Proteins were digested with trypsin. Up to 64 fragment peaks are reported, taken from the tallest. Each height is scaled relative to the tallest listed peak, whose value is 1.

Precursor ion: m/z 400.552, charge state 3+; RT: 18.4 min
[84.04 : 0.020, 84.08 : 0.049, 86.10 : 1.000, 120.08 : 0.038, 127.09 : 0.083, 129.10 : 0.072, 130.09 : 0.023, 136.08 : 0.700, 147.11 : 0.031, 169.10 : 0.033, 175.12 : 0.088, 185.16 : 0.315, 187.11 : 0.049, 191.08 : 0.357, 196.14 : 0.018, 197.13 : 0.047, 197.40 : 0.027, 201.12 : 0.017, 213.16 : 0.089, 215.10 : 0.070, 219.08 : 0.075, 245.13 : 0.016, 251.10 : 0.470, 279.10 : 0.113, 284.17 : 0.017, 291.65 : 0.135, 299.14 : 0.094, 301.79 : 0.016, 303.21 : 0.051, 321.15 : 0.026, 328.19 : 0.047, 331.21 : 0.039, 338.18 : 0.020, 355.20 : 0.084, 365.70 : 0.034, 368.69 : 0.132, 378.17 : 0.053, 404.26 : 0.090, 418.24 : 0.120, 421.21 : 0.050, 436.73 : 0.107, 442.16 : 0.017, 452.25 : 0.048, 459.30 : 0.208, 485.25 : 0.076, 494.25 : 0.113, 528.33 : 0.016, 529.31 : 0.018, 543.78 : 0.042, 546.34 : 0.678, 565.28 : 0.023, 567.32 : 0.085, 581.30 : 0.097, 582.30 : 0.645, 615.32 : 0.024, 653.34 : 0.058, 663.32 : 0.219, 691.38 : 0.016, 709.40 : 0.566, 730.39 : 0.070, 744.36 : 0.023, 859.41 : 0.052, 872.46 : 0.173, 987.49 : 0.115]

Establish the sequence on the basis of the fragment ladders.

For precursor m/z 400.552 and charge 3+: neutral mass 1198.634 Da.

The y series goes from the C-terminus, and its starting value is water plus a proton (19.018):
y1 147.11: +128.09 = K
y2 303.21: +156.10 = R
y(n) 459.30: +156.09 = a gap consistent with R, or G + V
y(n) 546.34: +87.04 = S
y(n) 709.40: +163.06 = Y
y(n) 872.46: +163.06 = Y
y(n) 987.49: +115.03 = D
Step from the final y ion to the whole peptide (MH+): 212.15 = a gap consistent with L/I + V

Series: b; read from: N-terminus; start: a proton (1.007):
b2 213.16: +212.15 = a gap consistent with L/I + V
b3 328.19: +115.03 = D

That gives [212.15]DYYS[156.09]RK; these steps do not settle the rest.

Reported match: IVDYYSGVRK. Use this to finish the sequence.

212.15 = IV (calculated 212.152)
156.09 = GV (calculated 156.090)
Whole peptide: calculated 1198.635 Da, measured 1198.634.

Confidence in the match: firm
Peak labels:
86.10 → immonium L/I
136.08 → immonium Y
546.34 → y5
709.40 → y6
251.10 → internal YS
185.16 → a2
459.30 → y4
872.46 → y7
987.49 → y8
494.25 → y8(2+)
279.10 → internal DY
436.73 → y7(2+)
213.16 → b2
355.20 → y6(2+)
129.10 → y1-H2O
215.10 → internal VD
378.17 → internal VDY
303.21 → y2
187.11 → internal VD-CO
84.08 → immonium K-NH3
328.19 → b3
543.78 → y9(2+)
147.11 → y1
130.09 → y1-NH3
529.31 → y5-NH3
442.16 → internal DYY
691.38 → y6-H2O
528.33 → y5-H2O